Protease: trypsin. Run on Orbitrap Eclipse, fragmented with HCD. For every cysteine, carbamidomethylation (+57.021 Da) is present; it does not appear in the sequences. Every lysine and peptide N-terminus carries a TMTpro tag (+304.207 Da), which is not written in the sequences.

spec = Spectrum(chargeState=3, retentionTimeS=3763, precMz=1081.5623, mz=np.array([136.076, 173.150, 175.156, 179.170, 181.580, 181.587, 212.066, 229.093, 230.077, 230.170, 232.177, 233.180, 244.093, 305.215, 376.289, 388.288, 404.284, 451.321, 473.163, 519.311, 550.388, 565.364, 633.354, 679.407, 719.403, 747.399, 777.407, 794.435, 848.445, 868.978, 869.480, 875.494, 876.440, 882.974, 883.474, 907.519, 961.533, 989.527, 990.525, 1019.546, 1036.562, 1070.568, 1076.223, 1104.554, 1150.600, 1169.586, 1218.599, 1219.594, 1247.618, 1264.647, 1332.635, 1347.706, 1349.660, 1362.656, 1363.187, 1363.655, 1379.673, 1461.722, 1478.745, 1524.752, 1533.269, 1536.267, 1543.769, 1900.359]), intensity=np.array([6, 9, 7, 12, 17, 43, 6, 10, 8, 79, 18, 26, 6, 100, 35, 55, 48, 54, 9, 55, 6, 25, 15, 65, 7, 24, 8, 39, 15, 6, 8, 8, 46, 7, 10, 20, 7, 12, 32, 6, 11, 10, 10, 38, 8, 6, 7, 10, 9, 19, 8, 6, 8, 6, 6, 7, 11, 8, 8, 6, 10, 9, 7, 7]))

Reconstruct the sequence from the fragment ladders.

Precursor: m/z 1081.5623; charge: 3+; neutral mass: 3241.665 Da.

y ladder as read from the C-terminus, with water plus a proton (19.018) as the base:
y1 451.321: +432.303 = K(+304.21)
y2 565.364: +114.043 = N
y3 679.407: +114.043 = N
y4 794.435: +115.028 = D
y5 907.519: +113.084 = L/I
y6 1036.562: +129.043 = E
y7 1150.600: +114.038 = N
y8 1264.647: +114.047 = N
y9 1379.673: +115.026 = D
y10 1478.745: +99.072 = V
End of the y ladder to MH+: 1763.93 = a gap, left open

The b series is read from the N-terminus and starts from a proton (1.007):
b1 404.284: +403.277 = V with the terminal +304.21
b2 519.311: +115.027 = D
b3 633.354: +114.043 = N
b4 747.399: +114.045 = N
b5 876.440: +129.041 = E
b6 989.527: +113.087 = L/I
b7 1104.554: +115.027 = D
b8 1218.599: +114.045 = N
b9 1332.635: +114.036 = N

The complement of y 1478.745 lies 432.30 from b 1332.635: K(+304.21)

Result: VDNNEIDNNKVDNNEIDNNK, 3241.663 Da (calculated). Caveat: nothing in these steps tells L from I.

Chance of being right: 0.99
Ion assignments: int(NN) (229.093); int(DN) (230.077); int(NE) (244.093); whole tag (305.215); a1 (376.289); b1 (404.284); y1 (451.321); int(DNNE) (473.163); b2 (519.311); y2 (565.364); b3 (633.354); y3 (679.407); a4 (719.403); b4 (747.399); y4-NH3 (777.407); y4 (794.435); a5 (848.445); b5 (876.440); b10^2 (882.974); b10^2 iso1 (883.474); y5 (907.519); a6 (961.533); b6 (989.527); y6 (1036.562); b7 (1104.554); y7 (1150.600); b8 (1218.599); y8-NH3 (1247.618); y8 (1264.647); b9 (1332.635); y9-NH3 (1362.656); y9-NH3 iso1 (1363.655); y9 (1379.673); y10-NH3 (1461.722); y10 (1478.745)